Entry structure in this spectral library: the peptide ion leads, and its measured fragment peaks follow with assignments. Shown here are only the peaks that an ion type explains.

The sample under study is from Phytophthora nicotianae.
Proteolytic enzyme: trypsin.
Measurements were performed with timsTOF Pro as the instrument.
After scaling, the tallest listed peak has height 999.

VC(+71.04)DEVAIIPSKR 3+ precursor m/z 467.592
274.124	50	b2
415.183	32	int DEVA
469.285	40	y4-18
487.298	999	y4
518.194	20	b4
600.381	476	y5
617.270	475	b5
651.350	233	y11^2+
688.302	407	b6
713.473	200	y6
784.509	330	y7
883.580	91	y8
1012.614	27	y9
1127.653	20	y10
How sure: good, 90%